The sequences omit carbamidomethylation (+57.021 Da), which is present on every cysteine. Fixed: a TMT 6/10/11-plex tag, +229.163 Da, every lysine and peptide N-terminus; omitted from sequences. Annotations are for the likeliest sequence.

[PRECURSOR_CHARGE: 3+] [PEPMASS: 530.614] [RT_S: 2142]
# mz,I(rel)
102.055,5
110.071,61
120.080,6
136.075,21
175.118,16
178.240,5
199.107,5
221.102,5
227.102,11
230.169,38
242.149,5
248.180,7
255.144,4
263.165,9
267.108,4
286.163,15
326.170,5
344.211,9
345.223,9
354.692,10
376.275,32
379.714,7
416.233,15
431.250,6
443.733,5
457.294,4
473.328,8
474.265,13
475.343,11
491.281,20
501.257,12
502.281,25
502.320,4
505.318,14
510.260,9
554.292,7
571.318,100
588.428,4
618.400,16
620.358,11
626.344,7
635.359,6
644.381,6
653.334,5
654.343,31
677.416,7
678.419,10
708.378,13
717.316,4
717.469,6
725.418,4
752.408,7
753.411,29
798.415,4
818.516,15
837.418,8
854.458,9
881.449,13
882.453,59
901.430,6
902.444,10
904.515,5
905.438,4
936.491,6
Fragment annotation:
E immonium: 102.055
H immonium: 110.071
F immonium: 120.080
Y immonium: 136.075
y1: 175.118
int PE-CO: 199.107
int PE: 227.102
whole tag: 230.169
int EH: 267.108
y5^2: 286.163
int PEV: 326.170
b1: 344.211
y3: 345.223
y6^2: 354.692
y4: 474.265
b2: 491.281
b6-H2O^2: 501.257
b6^2: 510.260
y5-NH3: 554.292
y5: 571.318
a3: 626.344
b3: 654.343
y6: 708.378
a4: 725.418
b4: 753.411
y7: 837.418
a5: 854.458
b5: 882.453
y8: 936.491
Potential peptides:
1. NFYVEHPEVAR, 99%
Modifications: only the fixed ones; Bonds covered: 9 of 10; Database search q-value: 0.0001; Organism: Felis catus; Observed mass: 1588.820 Da

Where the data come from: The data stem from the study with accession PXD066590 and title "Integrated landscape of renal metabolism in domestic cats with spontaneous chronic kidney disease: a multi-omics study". Sample from Felis catus. Experimental condition: material: kidney medulla. Proteins were cut into peptides with trypsin. The measurements were made on Orbitrap Fusion Lumos.